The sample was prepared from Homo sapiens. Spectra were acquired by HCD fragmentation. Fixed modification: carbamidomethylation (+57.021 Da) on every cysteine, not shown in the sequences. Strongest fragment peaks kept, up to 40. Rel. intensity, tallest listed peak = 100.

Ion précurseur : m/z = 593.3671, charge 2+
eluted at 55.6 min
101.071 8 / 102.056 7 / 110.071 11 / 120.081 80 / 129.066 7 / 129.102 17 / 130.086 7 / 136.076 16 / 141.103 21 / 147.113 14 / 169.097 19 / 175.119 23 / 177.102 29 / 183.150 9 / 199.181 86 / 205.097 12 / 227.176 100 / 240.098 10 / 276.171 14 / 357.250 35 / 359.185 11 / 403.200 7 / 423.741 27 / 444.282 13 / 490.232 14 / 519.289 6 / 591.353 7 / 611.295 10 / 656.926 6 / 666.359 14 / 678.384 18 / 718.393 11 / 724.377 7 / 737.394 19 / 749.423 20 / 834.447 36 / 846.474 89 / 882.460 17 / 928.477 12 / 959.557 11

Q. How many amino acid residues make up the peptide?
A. Length: 11 residues.

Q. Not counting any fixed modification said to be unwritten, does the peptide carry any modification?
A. Nope.

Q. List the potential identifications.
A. LLIPASFSPLK [0.99]

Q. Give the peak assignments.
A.
147.11 → y1
357.25 → y3
444.28 → y4
591.35 → y5
678.38 → y6
749.42 → y7
846.47 → y8
423.74 → y8 2+
959.56 → y9
227.18 → b2
129.10 → y1-H2O
130.09 → y1-NH3
199.18 → a2
141.10 → int PA-CO
169.10 → int PA
403.20 → int PASF
490.23 → int PASFS
120.08 → immonium F

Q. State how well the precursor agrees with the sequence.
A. The expected m/z is 593.3657, making the error +2.3 ppm.

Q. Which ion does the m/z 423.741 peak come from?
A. m/z 423.741 is y8 2+: the last 8 residues (PASFSPLK), charge 2+.